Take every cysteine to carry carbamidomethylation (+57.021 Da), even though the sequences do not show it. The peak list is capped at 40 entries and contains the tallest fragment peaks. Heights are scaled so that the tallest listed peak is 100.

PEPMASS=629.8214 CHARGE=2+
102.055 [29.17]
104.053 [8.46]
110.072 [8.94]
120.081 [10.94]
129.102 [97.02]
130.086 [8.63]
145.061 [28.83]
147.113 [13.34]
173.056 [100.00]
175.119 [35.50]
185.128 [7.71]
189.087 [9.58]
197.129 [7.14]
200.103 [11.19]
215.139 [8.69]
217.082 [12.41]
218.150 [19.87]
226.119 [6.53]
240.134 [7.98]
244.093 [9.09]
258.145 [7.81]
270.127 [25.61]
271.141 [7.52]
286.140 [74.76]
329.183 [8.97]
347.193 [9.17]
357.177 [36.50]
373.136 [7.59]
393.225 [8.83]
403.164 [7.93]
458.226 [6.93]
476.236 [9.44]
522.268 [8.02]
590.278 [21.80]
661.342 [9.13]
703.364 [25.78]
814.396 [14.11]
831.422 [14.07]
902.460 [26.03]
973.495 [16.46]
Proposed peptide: [+43.0058]-ELAAQLNEEAK (very strong, 99%)
Precursor error: +6.5 ppm
Matched intensity: 78%
Protein: FACT complex subunit SPT16 (SUPT16H, Q9Y5B9)
Organism: Homo sapiens
Fragment ions:
102.055 [29.17] E immonium
104.053 [8.46] unknown
110.072 [8.94] unknown
120.081 [10.94] unknown
129.102 [97.02] y1-H2O
130.086 [8.63] y1-NH3
145.061 [28.83] a1
147.113 [13.34] y1
173.056 [100.00] b1
175.119 [35.50] unknown
185.128 [7.71] int(LA)
189.087 [9.58] unknown
197.129 [7.14] unknown
200.103 [11.19] int(AQ)
215.139 [8.69] unknown
217.082 [12.41] unknown
218.150 [19.87] y2
226.119 [6.53] unknown
240.134 [7.98] unknown
244.093 [9.09] int(NE)
258.145 [7.81] a2
270.127 [25.61] unknown
271.141 [7.52] int(AAQ)
286.140 [74.76] b2
329.183 [8.97] a3
347.193 [9.17] y3
357.177 [36.50] b3
373.136 [7.59] int(NEE)
393.225 [8.83] unknown
403.164 [7.93] unknown
458.226 [6.93] y4-H2O
476.236 [9.44] y4
522.268 [8.02] unknown
590.278 [21.80] y5
661.342 [9.13] unknown
703.364 [25.78] y6
814.396 [14.11] y7-NH3
831.422 [14.07] y7
902.460 [26.03] y8
973.495 [16.46] y9

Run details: The sample was prepared from Homo sapiens. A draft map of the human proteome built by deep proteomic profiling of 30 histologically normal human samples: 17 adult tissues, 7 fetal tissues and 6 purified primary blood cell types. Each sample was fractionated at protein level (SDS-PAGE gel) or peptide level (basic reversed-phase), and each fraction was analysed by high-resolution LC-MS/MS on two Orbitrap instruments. Conditions of this sample: clinical group: histologically normal; time: adult; material: CD4+ T cells; extract: basic reversed-phase peptide fractionation; method: basic reversed-phase fractionation, LTQ Orbitrap Velos; fraction: 10. Proteolytic enzyme: trypsin. Spectra were acquired by HCD fragmentation.